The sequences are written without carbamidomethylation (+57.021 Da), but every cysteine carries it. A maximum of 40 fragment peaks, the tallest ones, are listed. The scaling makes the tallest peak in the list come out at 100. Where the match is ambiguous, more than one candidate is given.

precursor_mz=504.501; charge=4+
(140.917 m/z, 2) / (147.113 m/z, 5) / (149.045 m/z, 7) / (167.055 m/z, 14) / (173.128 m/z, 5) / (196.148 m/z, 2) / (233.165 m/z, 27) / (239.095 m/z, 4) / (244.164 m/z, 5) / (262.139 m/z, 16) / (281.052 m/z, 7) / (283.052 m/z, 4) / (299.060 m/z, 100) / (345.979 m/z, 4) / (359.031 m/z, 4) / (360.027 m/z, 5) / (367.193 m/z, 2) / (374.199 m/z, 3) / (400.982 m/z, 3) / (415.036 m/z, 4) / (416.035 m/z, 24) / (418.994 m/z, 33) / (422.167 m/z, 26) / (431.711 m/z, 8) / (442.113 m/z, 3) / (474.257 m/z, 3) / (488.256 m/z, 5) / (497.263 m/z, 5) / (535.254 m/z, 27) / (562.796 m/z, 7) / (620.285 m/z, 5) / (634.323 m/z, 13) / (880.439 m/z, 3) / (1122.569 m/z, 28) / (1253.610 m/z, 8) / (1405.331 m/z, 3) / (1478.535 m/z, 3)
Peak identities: 147.113 -> y1 +K, 262.139 -> y2 +D, 422.167 -> y3 +C, 535.254 -> y4 +L, 634.323 -> y5 +V, 880.439 -> b7, 497.263 -> b8^2 +I, 1122.569 -> b9 +E, 1253.610 -> b10 +M, 488.256 -> b8-H2O^2, 233.165 -> a2
Best hit: FIDNPRHIEMQVLCDK
Confidence: high, 99%
Modifications: only the fixed ones; Matched intensity: 38%; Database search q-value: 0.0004; Species: Caenorhabditis elegans

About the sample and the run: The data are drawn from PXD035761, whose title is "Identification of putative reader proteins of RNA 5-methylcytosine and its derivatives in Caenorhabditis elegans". The analysed material came from Caenorhabditis elegans. Conditions of this sample: material: whole worm lysate, RNA bait pulldown; time: gravid adult; medium: NGM plates with E. coli HB101. Proteins were cut into peptides with trypsin. Note that the instrument was Q Exactive. Multiply charged fragments may be listed at their singly charged m/z, since the data were charge-deconvoluted.